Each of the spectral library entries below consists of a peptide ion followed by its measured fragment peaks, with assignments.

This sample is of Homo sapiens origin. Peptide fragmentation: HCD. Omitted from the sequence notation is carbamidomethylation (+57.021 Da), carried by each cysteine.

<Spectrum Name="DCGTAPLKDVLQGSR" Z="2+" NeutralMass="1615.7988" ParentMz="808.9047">
<x>101.071 102.055 110.072 120.081 129.102 130.086 133.043 133.060 136.076 143.070 147.113 171.112 173.128 175.119 242.077 244.166 246.126 248.070 249.160 274.118 276.065 277.155 284.196 286.141 292.129 319.172 333.086 339.239 361.151 390.209 405.213 416.123 434.133 437.185 447.230 451.753 487.159 497.283 505.170 550.261 556.823 560.312 592.340 659.382 671.376 671.875 695.315 751.392 774.408 791.387 799.906 800.401 800.891 861.876 902.503 958.418 970.437 1015.581 1069.505 1112.642 1176.522 1183.672 1232.575 1341.746</x>
<intensity>11 3 17 32 28 6 8 9 46 4 8 8 9 16 10 5 3 6 29 7 18 12 5 9 8 5 7 5 5 8 3 23 15 10 7 5 14 8 7 6 24 10 15 21 7 10 3 24 23 6 14 18 8 3 16 7 9 9 8 100 6 14 3 4</intensity>
<ann>"Q immonium" "" "" "" "" "" "C(cam) immonium" "" "" "" "" "" "" "y1" "" "" "" "a2" "" "" "b2" "" "" "" "" "y3" "b3" "int(PLK)" "" "" "" "b4-H2O" "b4" "" "y4" "y8^2" "b5-H2O" "" "b5" "" "y10^2" "y5" "y11^2" "y6" "y13^2" "y13^2 iso1" "" "y14^2" "y7" "" "parent-H2O^2" "parent-H2O^2 iso1" "" "" "y8" "" "" "y9" "" "y10" "" "y11" "" "y13"</ann>
</Spectrum>
ID confidence: very strong

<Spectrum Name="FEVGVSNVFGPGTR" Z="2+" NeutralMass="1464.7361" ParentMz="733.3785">
<x>101.072 102.055 110.072 120.081 129.102 130.050 130.087 136.076 143.118 147.077 147.113 155.082 157.098 159.092 166.087 171.114 173.129 175.119 178.054 183.150 186.089 187.072 199.181 201.123 210.026 211.145 215.140 217.136 227.176 229.119 235.108 242.151 244.095 249.124 263.104 277.118 279.134 301.154 376.188 378.133 391.235 430.240 433.210 487.264 601.789 627.845 634.331 640.328 724.380 819.444 845.463 846.463 847.444 880.444 882.995 934.473 973.520 974.537 1033.542 1073.550 1090.563 1105.509 1189.635 1202.584</x>
<intensity>8 10 19 87 30 5 7 11 8 6 11 8 5 8 5 5 7 20 5 6 7 6 5 10 23 7 6 5 5 7 19 5 6 45 7 77 12 6 7 6 13 14 15 29 25 5 60 5 6 6 5 9 22 5 6 100 5 11 15 6 73 11 35 6</intensity>
<ann>"" "E immonium" "" "F immonium" "int(VG-CO)" "" "" "" "" "" "" "int(GP)" "int(VG)" "" "" "" "" "y1" "" "" "" "" "" "int(EV-CO)" "" "" "" "" "" "int(EV)" "" "" "" "a2" "" "b2" "" "int(VSN)" "b3" "" "" "y4" "b4" "y5" "" "" "y6" "" "" "" "" "" "y8" "" "" "y9" "" "" "y10" "" "y11" "" "y12" ""</ann>
</Spectrum>
ID confidence: very strong